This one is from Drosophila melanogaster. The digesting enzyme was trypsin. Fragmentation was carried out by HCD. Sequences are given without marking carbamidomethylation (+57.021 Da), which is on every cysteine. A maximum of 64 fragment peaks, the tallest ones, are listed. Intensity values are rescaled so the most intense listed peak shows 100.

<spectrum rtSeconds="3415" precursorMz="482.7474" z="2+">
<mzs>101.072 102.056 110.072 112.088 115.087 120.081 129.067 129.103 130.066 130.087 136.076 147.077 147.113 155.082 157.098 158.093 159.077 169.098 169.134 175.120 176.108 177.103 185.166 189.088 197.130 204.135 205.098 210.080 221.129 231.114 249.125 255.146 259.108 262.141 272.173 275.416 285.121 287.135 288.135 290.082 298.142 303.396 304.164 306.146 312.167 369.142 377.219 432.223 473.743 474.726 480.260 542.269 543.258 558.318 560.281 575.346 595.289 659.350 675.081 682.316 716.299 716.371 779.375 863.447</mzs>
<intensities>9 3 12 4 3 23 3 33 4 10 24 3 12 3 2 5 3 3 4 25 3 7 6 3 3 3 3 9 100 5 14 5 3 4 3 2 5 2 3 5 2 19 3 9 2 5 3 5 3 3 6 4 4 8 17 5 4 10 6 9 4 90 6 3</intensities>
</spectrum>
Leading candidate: TFGVQQER, 99%
Elemental formula: C41H65N13O14 | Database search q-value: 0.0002 | From protein: Fat-body protein 1 (Fbp1, Q04691) | Observed mass: 963.480 Da | Residues the ladder does not order: none
Peaks accounted for: 101.07 [imm. Q], 102.06 [imm. E], 112.09 [imm. R-NH3], 120.08 [imm. F], 129.10 [GV-CO internal], 157.10 [GV internal], 158.09 [y1-NH3], 175.12 [y1], 177.10 [FG-CO internal], 205.10 [FG internal], 221.13 [a2], 231.11 [b2-H2O], 249.13 [b2], 287.14 [y2-NH3], 288.14 [b3-H2O], 304.16 [y2], 306.15 [b3], 432.22 [y3], 473.74 [precursor-H2O++], 542.27 [y4-H2O], 543.26 [y4-NH3], 560.28 [y4], 659.35 [y5], 716.37 [y6], 863.45 [y7]